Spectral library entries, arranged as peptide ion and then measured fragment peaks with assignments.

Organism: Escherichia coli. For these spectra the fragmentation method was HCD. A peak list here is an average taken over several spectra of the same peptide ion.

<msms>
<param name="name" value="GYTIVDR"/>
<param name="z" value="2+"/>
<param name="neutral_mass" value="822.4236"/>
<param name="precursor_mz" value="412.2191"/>
<productMz>120.0814 129.1026 130.0867 136.0667 136.0761 147.1130 157.1339 158.0927 169.1338 175.1194 181.0972 185.1654 187.1447 193.0978 193.1183 197.1294 215.1392 221.0931 273.1196 279.1355 281.1401 290.1465 302.7016 304.1298 322.1399 372.1888 374.7053 389.2156 403.2134 502.2996 559.3232 585.3310 603.3474 613.3306</productMz>
<intensity>14 5 4 2 100 3 10 8 12 68 3 4 28 97 3 8 9 15 13 14 9 11 5 8 7 8 4 76 5 37 4 4 54 13</intensity>
<assignment>"" "" "" "" "imm(Y)" "" "" "y1-NH3" "" "y1" "" "" "int(TI-CO)" "a2" "" "int(TI-H2O)" "int(TI)" "b2" "y2-NH3" "" "" "y2" "" "b3-H2O" "b3" "y3-NH3" "y6-H2O++" "y3" "parent-H2O++" "y4" "" "y5-H2O" "y5" ""</assignment>
</msms>
Est. probability: 99%